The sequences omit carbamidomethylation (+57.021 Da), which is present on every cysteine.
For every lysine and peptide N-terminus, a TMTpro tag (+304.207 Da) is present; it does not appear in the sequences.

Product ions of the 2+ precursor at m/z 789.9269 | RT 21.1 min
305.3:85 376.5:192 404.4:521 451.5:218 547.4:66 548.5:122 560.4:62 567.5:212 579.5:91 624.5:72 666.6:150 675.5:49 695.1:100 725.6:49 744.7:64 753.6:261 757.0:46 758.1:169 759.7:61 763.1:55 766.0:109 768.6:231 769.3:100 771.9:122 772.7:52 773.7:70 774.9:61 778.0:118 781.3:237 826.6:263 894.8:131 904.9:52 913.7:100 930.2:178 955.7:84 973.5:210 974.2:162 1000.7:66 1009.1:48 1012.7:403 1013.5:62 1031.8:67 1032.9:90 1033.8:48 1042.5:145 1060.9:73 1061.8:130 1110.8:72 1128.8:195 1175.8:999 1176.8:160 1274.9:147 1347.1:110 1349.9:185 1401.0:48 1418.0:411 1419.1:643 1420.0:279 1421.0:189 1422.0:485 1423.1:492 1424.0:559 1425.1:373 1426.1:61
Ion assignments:
- a1+, 376.5
- b1+, 404.4
- y1+, 451.5
- b2+, 567.5
- y2+, 579.5
- b3+, 624.5
- y3+, 666.6
- a4+, 725.6
- b4+, 753.6
- prec-H2O++, 781.3
- y4+, 826.6
- b5+, 913.7
- y5+, 955.7
- b6+, 1000.7
- y6+, 1012.7
- y6+ isotope, 1013.5
- b7-H2O+, 1110.8
- b7+, 1128.8
- y7+, 1175.8
- y7+ isotope, 1176.8
Putative peptide: VYGECSQK (near certain, 99%)
Modified residues: only the fixed ones
Monoisotopic mass: 1577.8369 Da
Precursor mass error: +1.5 ppm
Share of listed intensity explained: 38%
Bond coverage: 7 of 7

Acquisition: Sample from Homo sapiens. The study maps protein targets of stereochemically defined, alkyne-tagged tryptoline acrylamide electrophiles (stereoprobes) in human cancer cells. It combines protein-directed and cysteine-directed activity-based protein profiling of compound-treated cells. Each run appears to combine several compound treatments in one multiplexed sample. The sample: strain: Ramos; material: cells. The digestion used trypsin. Fragmentation was done with CID. Low-resolution MS/MS; allow 0.5 m/z on fragment masses.